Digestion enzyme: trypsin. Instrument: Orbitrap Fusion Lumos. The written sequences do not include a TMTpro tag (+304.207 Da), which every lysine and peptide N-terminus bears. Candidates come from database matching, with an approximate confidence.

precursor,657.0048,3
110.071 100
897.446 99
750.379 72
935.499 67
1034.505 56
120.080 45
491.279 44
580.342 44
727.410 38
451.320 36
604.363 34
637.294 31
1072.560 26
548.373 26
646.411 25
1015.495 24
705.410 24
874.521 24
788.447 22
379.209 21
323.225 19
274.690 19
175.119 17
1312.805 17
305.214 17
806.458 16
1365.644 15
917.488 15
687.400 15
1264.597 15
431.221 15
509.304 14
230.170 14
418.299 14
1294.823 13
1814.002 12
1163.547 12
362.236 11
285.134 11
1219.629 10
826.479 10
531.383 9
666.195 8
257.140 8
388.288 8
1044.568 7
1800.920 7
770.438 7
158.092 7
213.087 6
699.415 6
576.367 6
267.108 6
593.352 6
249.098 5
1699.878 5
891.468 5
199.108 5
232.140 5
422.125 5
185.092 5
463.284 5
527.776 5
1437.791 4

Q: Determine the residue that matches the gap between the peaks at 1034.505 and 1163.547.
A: The residue mass of glutamate (E) is 129.043, which matches the gap of 129.042.

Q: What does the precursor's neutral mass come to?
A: 1967.993 Da = 3 × (m/z − 1.00728).

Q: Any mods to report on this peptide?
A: No, none.

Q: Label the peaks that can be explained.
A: y1 at 175.119, y2 at 232.140, y3 at 379.209, y5 at 637.294, y6 at 750.379, y7 at 897.446, y8 at 1034.505, y9 at 1163.547, y10 at 1264.597, y11 at 1365.644, b1 at 362.236, b2 at 491.279, b3 at 604.363, b4 at 705.410, b5 at 806.458, b6 at 935.499, b7 at 1072.560, b8 at 1219.629, y1-NH3 at 158.092, b4-H2O at 687.400, b5-H2O at 788.447, b6-H2O at 917.488, b7-H2O^2+ at 527.776, a2 at 463.284, a3 at 576.367, a7 at 1044.568, int(EH-H2O) at 249.098, int(HF-CO) at 257.140, int(EH) at 267.108, int(HF) at 285.134, imm. H at 110.071, imm. F at 120.080, tag ion at 305.214

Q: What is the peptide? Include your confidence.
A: GEITTEHFLEEFGR
Assignment confidence: 99%
Alternatives: none

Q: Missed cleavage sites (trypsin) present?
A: Zero missed sites.

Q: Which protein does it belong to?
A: Acyl-CoA dehydrogenase family member 10 (Acad10, Q8K370), residues 94 to 107.

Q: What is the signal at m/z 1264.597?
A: m/z 1264.597 is labelled y10, which refers to the last 10 residues (TEHFLEEFGR), charge 1+.